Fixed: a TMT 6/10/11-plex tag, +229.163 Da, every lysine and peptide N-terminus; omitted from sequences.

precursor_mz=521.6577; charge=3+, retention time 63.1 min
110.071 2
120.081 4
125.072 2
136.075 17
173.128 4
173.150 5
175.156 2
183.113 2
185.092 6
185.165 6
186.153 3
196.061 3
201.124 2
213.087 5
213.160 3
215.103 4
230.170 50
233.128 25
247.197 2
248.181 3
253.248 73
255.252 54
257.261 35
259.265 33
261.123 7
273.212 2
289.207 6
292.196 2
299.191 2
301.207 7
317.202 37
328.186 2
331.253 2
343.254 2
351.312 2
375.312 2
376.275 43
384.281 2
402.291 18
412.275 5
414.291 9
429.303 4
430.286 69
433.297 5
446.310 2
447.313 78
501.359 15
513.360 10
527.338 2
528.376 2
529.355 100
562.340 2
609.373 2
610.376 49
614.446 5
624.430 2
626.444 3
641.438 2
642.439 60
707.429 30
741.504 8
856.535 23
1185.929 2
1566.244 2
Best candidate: SIVLVDPYAK
Confidence: confident
Calculated mass: 1561.9485 Da; Precursor error: +1.8 ppm; Explained intensity: 70%; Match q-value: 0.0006; Order not fixed by the main ion series: none
Annotation: 136.075 -> Y immonium, 185.092 -> int(DP-CO), 185.165 -> int(IV-CO), 213.087 -> int(DP), 213.160 -> int(IV), 215.103 -> int(VD), 230.170 -> whole tag, 233.128 -> int(PY-CO), 261.123 -> int(PY), 289.207 -> a1, 317.202 -> b1, 328.186 -> int(LVD), 376.275 -> y1, 402.291 -> a2, 412.275 -> b2-H2O, 429.303 -> y2-H2O, 430.286 -> b2, 447.313 -> y2, 501.359 -> a3, 529.355 -> b3, 610.376 -> y3, 614.446 -> a4, 624.430 -> b4-H2O, 642.439 -> b4, 707.429 -> y4, 741.504 -> b5, 856.535 -> b6

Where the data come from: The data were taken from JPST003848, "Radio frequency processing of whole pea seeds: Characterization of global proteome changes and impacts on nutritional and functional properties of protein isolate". The sample analysed here came from Lathyrus oleraceus subsp. oleraceus. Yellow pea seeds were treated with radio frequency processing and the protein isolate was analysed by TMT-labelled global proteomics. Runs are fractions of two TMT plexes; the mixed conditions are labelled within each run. Digestion of the proteins employed trypsin. Mass spectrometer: Q Exactive.